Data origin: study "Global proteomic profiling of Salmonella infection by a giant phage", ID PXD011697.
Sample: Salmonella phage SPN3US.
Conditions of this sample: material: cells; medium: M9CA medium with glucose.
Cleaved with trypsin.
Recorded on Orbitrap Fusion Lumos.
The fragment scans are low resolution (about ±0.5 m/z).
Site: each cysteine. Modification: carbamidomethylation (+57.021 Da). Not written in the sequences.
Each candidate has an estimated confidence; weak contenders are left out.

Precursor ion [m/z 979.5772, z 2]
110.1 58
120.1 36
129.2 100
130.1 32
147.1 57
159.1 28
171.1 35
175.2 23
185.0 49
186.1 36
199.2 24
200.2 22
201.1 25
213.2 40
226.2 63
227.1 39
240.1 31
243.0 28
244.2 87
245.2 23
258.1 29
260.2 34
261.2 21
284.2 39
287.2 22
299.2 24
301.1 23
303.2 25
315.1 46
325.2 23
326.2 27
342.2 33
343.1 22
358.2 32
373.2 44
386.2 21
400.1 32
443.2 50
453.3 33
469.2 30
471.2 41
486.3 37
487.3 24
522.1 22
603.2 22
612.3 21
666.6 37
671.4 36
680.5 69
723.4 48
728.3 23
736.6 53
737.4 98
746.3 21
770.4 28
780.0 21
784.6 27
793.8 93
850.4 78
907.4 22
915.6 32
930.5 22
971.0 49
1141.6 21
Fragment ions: 147.1: y1 +K; 260.2: y2 +L; 373.2: y3 +L; 486.3: y4 +L; 736.6: y6 +HL; 915.6: y17 2+; 287.2: b3 +KGT; 358.2: b4 +A; 471.2: b5 +I; 671.4: b7 +SL; 770.4: b8 +V; 680.5: b13 2+; 129.2: y1-H2O; 453.3: b5-H2O; 110.1: imm H
Top hit: KGTAISLVEAHDHLLLLK
Assignment confidence: confident, 99%
Modified residues: none
Chemical formula: C89H152N24O25
Monoisotopic mass: 1957.1360 Da
Matched intensity: 28%
Observed mass: 1957.140 Da
Stretches of unproven order: G2-T3, S6-L7, E9-D12